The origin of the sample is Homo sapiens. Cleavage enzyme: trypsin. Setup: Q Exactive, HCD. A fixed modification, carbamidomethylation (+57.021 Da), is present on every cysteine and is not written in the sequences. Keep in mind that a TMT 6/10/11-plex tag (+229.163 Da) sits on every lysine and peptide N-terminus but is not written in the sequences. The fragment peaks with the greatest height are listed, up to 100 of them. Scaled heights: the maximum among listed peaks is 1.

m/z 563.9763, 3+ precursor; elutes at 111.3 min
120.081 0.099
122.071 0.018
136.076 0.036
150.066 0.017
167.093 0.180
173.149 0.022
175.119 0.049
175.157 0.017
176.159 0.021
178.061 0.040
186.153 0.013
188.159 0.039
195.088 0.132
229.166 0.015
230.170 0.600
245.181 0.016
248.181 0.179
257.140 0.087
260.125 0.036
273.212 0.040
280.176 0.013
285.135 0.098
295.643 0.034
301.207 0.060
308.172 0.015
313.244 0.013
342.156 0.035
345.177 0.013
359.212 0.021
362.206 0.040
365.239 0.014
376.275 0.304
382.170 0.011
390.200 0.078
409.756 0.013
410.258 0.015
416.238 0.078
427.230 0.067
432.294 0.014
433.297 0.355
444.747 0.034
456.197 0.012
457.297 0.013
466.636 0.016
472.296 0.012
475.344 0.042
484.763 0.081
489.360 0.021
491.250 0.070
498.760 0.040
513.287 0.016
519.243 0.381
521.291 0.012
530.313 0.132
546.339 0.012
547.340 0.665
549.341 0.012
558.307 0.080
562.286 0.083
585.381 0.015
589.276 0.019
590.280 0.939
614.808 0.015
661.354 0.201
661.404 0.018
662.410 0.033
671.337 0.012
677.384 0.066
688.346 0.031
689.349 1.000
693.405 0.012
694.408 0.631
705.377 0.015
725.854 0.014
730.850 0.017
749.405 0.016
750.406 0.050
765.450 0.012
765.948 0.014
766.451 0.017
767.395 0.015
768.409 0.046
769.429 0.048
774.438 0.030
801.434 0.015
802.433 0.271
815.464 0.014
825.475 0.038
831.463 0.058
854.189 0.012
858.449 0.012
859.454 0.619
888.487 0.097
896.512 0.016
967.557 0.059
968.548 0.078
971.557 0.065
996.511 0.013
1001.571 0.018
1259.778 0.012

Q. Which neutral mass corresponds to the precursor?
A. 1688.907 Da, calculated as (m/z − 1.00728) × 3.

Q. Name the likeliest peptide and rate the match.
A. CEAVIGHFNGK (prob. 99%)

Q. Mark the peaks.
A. F immonium = 120.08; internal GH-CO = 167.09; internal GH = 195.09; intact tag = 230.17; internal HF-CO = 257.14; internal HF = 285.14; internal IGH = 308.17; internal GHF = 342.16; a1 = 362.21; y1 = 376.28; b1 = 390.20; y5^2+ = 416.24; y2 = 433.30; y6^2+ = 444.75; internal GHFN = 456.20; a2 = 491.25; b7^2+ = 498.76; b2 = 519.24; y3-NH3 = 530.31; y3 = 547.34; a3 = 562.29; b3 = 590.28; a4 = 661.35; b4-H2O = 671.34; y4-NH3 = 677.38; b4 = 689.35; y4 = 694.41; a5 = 774.44; b5 = 802.43; y5 = 831.46; b6 = 859.45; y6 = 888.49; b7 = 996.51; y7 = 1001.57

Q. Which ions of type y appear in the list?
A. y1, y2, y3, y4, y5, y6 and y7.